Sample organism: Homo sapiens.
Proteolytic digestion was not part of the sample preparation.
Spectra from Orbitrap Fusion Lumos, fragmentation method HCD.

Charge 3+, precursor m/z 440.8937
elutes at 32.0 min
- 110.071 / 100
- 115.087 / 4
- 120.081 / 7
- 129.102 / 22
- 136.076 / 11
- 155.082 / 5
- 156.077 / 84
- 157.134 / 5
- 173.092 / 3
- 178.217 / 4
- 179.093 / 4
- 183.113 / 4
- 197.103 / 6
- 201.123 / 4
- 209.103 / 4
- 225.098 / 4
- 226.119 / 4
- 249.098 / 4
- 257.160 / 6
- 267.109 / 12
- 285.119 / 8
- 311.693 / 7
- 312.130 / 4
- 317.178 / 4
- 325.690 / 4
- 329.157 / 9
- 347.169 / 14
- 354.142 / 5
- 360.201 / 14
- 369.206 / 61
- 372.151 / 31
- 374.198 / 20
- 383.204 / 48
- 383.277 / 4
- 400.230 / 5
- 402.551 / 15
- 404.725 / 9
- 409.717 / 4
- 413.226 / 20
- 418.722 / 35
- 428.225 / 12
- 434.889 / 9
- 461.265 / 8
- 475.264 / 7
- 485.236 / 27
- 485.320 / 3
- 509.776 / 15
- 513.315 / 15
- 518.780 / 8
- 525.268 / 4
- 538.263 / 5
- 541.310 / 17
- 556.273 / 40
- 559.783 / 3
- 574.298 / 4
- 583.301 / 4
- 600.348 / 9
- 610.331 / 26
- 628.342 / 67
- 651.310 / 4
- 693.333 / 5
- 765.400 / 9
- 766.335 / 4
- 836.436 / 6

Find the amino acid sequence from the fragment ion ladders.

Neutral mass 1319.659 Da (precursor m/z 440.8937, 3+).

The y series goes from the C-terminus, and its starting value is water plus a proton (19.018):
y1 156.077: +137.059 = H
y2 285.119: +129.042 = E
y3 372.151: +87.032 = S
y4 485.236: +113.085 = L/I
y5 556.273: +71.037 = A
y6 693.333: +137.060 = H
End of the y ladder to MH+: 627.33 = residues left unassigned

b fragments, read from the N-terminus, starting with one proton (1.007):
b? 329.157: +328.150 = residues left unassigned
b? 428.225: +99.068 = V
b? 541.310: +113.085 = L/I
b? 628.342: +87.032 = S
b? 765.400: +137.058 = H
b? 836.436: +71.036 = A

Partial sequence: [328.150]VLSHALSEH. Each L may be isoleucine.

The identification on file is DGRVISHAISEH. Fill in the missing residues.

The gap of 328.150 is DGR, calculated 328.150.
Its calculated mass is 1319.658 Da, and the precursor gives 1319.659.

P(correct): 0.99
Fragment assignments: 110.071 Imm-H; 156.077 y1; 183.113 int(IS-H2O); 197.103 int(SH-CO); 201.123 int(IS); 209.103 int(HA); 225.098 int(SH); 267.109 y2-H2O; 285.119 y2; 312.130 b3-NH3; 329.157 b3; 347.169 y6²⁺; 354.142 y3-H2O; 372.151 y3; 374.198 b7-H2O²⁺; 383.204 b7²⁺; 400.230 a4; 402.551 y11³⁺; 409.717 b8-H2O²⁺; 418.722 b8²⁺; 428.225 b4; 434.889 prec-H2O³⁺; 475.264 b9²⁺; 485.236 y4; 509.776 b10-H2O²⁺; 513.315 a5; 518.780 b10²⁺; 538.263 y5-H2O; 541.310 b5; 556.273 y5; 574.298 b11-H2O²⁺; 583.301 b11²⁺; 600.348 a6; 610.331 b6-H2O; 628.342 b6; 693.333 y6; 765.400 b7; 836.436 b8